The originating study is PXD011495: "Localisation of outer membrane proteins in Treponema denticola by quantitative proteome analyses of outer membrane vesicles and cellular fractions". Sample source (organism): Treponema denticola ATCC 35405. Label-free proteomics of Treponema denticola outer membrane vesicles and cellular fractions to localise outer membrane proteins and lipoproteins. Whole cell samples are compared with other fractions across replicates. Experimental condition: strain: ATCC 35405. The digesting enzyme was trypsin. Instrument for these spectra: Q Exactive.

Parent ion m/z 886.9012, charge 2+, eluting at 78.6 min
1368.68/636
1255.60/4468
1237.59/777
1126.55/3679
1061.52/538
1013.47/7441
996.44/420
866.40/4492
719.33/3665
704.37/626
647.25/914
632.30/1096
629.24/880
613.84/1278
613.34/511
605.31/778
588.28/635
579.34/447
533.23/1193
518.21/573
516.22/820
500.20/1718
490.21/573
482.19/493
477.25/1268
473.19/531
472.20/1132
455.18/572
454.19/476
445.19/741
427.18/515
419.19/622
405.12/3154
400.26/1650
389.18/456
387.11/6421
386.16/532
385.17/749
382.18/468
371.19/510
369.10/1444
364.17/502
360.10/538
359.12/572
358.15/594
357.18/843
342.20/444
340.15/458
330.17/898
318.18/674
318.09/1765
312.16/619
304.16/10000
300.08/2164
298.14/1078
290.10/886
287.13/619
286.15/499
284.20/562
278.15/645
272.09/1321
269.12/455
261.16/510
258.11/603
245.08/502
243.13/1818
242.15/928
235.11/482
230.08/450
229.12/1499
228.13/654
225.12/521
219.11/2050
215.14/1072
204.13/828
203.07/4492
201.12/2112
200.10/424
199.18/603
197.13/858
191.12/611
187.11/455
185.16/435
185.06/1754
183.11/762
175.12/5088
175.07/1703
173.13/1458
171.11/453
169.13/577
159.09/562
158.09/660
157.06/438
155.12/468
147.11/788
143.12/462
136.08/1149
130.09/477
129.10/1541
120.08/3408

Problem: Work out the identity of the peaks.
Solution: y(2) at 304.16; y(8) at 1013.47; b(4)-H2O at 387.11; y(1) at 175.12; b(2) at 203.07; y(7) at 866.40; y(10) at 1255.60; y(9) at 1126.55; y(6) at 719.33; imm. F at 120.08; b(4) at 405.12; b(3)-H2O at 300.08; internal SI at 201.12; internal IE at 243.13; b(3) at 318.09; b(2)-H2O at 185.06; b(5)-H2O at 500.20; a(2) at 175.07; internal SI-CO at 173.13; y(4) at 533.23; y(5) at 632.30; internal IE-CO at 215.14; b(6) at 647.25; internal SIE at 330.17; a(3) at 290.10; b(6)-H2O at 629.24; y(10)-H2O at 1237.59; internal SI-H2O at 183.11; internal DSIE at 445.19; y(1)-NH3 at 158.09; y(11) at 1368.68; y(3) at 419.19; y(2)-NH3 at 287.13; internal SIE-H2O at 312.16; b(5) at 518.21; a(5) at 490.21; internal NDE at 359.12; internal IE-H2O at 225.12; internal IF at 261.16; internal DE at 245.08; internal FFS-H2O at 364.17; y(2)-H2O at 286.15; internal FS at 235.11; internal FFS at 382.18; internal SV at 187.11; internal ND at 230.08; y(8)-NH3 at 996.44

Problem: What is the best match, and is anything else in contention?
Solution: DSDSIEIFFSVNDER (near certain)

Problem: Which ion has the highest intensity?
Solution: The peak at m/z 304.16 is y(2): the last 2 residues (ER), charge 1+.